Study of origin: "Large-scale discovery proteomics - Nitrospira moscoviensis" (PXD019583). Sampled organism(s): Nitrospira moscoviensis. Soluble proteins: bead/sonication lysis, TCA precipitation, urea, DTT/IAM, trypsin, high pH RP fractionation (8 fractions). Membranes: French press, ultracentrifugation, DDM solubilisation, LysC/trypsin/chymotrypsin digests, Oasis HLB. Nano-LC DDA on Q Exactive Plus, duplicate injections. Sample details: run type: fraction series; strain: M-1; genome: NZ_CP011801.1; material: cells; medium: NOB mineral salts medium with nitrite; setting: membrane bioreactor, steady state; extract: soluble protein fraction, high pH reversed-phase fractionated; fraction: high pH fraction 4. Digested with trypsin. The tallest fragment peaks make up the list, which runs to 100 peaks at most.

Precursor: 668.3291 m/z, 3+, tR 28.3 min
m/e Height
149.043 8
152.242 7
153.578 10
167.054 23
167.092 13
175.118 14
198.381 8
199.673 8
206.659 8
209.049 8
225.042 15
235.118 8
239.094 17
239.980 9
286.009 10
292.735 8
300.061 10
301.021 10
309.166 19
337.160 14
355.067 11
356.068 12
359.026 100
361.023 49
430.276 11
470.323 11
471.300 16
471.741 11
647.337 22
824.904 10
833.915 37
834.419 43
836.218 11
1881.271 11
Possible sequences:
1. AAGHPFEGRHPETGEVGVR, 0.60
Labelled peaks:
834.419 → y15^2+ isotope
833.915 → y15^2+
647.337 → y12^2+
309.166 → a4
175.118 → y1
337.160 → b4
430.276 → y4
824.904 → y15-H2O^2+